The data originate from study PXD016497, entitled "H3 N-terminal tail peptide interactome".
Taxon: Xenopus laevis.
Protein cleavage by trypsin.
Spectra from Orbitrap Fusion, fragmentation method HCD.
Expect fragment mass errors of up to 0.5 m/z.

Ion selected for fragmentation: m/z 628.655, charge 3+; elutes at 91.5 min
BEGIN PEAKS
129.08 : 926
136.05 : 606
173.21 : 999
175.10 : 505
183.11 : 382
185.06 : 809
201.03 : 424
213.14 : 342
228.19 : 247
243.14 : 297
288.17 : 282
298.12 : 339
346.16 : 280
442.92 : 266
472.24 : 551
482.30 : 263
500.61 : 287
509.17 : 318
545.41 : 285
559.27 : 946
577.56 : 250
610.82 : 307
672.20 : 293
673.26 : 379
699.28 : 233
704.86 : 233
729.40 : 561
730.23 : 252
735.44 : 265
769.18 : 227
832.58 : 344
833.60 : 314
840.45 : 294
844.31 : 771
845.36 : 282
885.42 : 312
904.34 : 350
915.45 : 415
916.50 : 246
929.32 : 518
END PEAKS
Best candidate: SIWTPAEALADGLSPEAR (0.99)
Mods: none
Formula: C83H130N22O28
Explained intensity: 44%
Cleavages seen: 9 of 17
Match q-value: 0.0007
Order not shown by the fragments: S1-I2, W3-T4, P5-L9, P15-A17
Peaks accounted for:
173.21,a2
175.10,y1
183.11,b2-H2O
201.03,b2
228.19,y2-H2O
472.24,y4
559.27,y5
672.20,y6
699.28,y14 2+
729.40,y7
730.23,y7 isotope
844.31,y8
845.36,y8 isotope
915.45,y9
916.50,y9 isotope